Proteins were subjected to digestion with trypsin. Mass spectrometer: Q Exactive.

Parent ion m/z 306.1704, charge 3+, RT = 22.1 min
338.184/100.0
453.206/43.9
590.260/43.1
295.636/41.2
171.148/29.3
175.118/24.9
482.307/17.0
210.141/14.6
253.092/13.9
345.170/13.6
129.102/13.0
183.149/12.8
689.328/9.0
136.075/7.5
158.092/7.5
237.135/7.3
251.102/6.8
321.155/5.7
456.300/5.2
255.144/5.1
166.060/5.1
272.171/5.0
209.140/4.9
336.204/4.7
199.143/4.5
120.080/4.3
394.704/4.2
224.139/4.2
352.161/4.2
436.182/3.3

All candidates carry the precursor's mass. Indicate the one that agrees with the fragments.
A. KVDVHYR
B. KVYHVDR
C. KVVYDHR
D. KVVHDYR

KVVHDYR, listed as D.

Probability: 0.99
Ion assignments:
ion	m/z
imm Y	136.075
y_1-NH3	158.092
int VV-CO	171.148
y_1	175.118
int VV	199.143
int VH-CO	209.140
b_4-NH3++	224.139
int VH	237.135
int HD	253.092
y_4++	295.636
y_2-NH3	321.155
int VVH	336.204
y_2	338.184
y_5++	345.170
int VHD	352.161
y_6++	394.704
y_3-NH3	436.182
y_3	453.206
y_4	590.260
y_5	689.328